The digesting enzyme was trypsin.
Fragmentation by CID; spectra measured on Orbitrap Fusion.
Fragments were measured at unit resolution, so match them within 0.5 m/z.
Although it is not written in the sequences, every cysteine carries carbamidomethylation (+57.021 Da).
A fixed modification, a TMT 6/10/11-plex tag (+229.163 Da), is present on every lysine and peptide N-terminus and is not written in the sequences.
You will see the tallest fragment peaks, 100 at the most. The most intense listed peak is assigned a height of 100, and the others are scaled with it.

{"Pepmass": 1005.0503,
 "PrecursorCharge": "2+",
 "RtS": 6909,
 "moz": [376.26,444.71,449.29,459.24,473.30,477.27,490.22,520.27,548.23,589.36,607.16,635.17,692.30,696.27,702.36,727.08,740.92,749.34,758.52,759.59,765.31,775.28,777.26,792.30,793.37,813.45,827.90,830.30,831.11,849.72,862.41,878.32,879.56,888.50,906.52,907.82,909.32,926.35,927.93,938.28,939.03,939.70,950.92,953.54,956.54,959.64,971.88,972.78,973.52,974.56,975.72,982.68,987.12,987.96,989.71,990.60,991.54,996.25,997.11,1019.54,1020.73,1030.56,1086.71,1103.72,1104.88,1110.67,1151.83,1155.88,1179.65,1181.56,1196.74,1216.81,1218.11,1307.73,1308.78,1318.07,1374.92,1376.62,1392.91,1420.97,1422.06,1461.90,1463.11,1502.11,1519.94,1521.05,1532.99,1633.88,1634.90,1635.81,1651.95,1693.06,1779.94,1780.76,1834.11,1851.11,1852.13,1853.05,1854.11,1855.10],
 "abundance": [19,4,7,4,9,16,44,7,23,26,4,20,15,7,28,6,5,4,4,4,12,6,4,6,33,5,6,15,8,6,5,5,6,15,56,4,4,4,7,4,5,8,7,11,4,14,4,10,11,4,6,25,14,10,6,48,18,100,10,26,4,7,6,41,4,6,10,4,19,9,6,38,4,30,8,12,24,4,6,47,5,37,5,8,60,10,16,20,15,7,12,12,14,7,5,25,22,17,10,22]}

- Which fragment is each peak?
  y1 +K 376.26, y2 +N 490.22, y3 +V 589.36, y4 +L 702.36, y6 +CQ 990.60, y7 +L 1103.72, y8 +L 1216.81, y9 +T 1318.07, y10 +G 1374.92, y11 +S 1461.90, y12 +A 1532.99, y13 +C 1693.06, b2 +SC 477.27, b3 +A 548.23, b4 +S 635.17, b5 +G 692.30, b6 +T 793.37, b7 +L 906.52, b8 +L 1019.54, b9 +C 1179.65, b10 +Q 1307.73, b11 +L 1420.97, b12 +V 1519.94, b13 +N 1633.88, y2-NH3 473.30, y6-NH3 973.52, y7-NH3 1086.71, b2-H2O 459.24, b6-H2O 775.28, b7-H2O 888.50, a2 449.29, a3 520.27, a6 765.31, precursor-H2O++ 996.25, y6-NH3 M+1 974.56, y6 M+1 991.54, b8 M+1 1020.73, y7 M+1 1104.88, b10 M+1 1308.78, b11 M+1 1422.06, b12 M+1 1521.05, b13 M+1 1634.90

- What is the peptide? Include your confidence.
  SCASGTLLCQLVNK (almost certain)

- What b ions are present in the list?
  b2, b3, b4, b5, b6, b7, b8, b9, b10, b11, b12 and b13.